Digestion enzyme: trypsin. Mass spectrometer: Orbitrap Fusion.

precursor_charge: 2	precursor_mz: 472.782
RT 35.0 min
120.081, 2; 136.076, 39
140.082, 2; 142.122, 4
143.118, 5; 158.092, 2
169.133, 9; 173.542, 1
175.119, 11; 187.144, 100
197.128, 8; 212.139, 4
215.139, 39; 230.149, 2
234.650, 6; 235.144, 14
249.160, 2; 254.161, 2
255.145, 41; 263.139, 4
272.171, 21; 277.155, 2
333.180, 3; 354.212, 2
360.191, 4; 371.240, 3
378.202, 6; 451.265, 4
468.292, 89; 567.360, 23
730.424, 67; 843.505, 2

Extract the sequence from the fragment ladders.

Charge 2+ and m/z 472.782 put the neutral mass of the precursor at 943.549 Da.

y series, read from the C-terminus, beginning at water plus a proton (19.018):
y1 175.119: +156.101 = R
y2 272.171: +97.052 = P
y3 371.240: +99.069 = V
y4 468.292: +97.052 = P
y5 567.360: +99.068 = V
y6 730.424: +163.064 = Y
y7 843.505: +113.081 = L/I
Beyond the last y ion, up to the whole peptide (MH+): 101.05 = T

b series | from N-terminus | start H+ (1.007):
b2 215.139: +214.132 = a gap (could be L/I + T, in either order)
b3 378.202: +163.063 = Y

Matched to TLYVPVPR, 943.549 Da calc. These steps cannot tell L from I.

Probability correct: 99%
Annotated peaks: 175.12 -> y1 | 272.17 -> y2 | 371.24 -> y3 | 468.29 -> y4 | 234.65 -> y4^2 | 567.36 -> y5 | 730.42 -> y6 | 843.51 -> y7 | 215.14 -> b2 | 378.20 -> b3 | 158.09 -> y1-NH3 | 254.16 -> y2-H2O | 255.15 -> y2-NH3 | 354.21 -> y3-NH3 | 451.27 -> y4-NH3 | 197.13 -> b2-H2O | 360.19 -> b3-H2O | 187.14 -> a2 | 235.14 -> int YV-CO | 249.16 -> int LY-CO | 263.14 -> int YV | 277.16 -> int LY | 136.08 -> immonium Y